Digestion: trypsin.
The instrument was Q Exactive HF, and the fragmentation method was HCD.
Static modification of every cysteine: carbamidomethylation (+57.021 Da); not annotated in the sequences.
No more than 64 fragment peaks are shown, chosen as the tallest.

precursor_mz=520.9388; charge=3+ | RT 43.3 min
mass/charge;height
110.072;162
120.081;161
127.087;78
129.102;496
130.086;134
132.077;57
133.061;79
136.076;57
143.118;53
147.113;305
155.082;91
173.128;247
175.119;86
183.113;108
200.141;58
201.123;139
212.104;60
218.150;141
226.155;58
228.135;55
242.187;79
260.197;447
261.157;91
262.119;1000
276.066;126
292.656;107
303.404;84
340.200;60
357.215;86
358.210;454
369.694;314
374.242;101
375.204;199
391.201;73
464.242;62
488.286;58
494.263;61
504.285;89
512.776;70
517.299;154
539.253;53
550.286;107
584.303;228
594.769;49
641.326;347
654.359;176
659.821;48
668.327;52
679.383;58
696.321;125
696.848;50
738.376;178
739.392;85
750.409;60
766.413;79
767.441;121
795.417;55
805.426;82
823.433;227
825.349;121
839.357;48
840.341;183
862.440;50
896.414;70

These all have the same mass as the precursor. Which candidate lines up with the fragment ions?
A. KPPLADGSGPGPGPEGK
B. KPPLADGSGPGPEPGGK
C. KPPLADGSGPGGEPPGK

Answer: B (KPPLADGSGPGPEPGGK). In terms of matched b and y ions, the counts are 11 for A, 13 for B and 11 for C.

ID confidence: confident
Interpreted peaks: 129.102 -> y(1)-18, 358.210 -> y(4), 641.326 -> y(7), 369.694 -> y(8)^2, 147.113 -> y(1), 584.303 -> y(6), 823.433 -> b(9), 738.376 -> y(8), 130.086 -> y(1)-17, 292.656 -> y(6)^2, 261.157 -> y(3), 805.426 -> b(9)-18, 766.413 -> b(8), 494.263 -> internal PPLAD, 212.104 -> internal GPG, 340.200 -> y(4)-18, 226.155 -> b(2), 679.383 -> b(7), 668.327 -> y(15)^2, 659.821 -> y(15)-17^2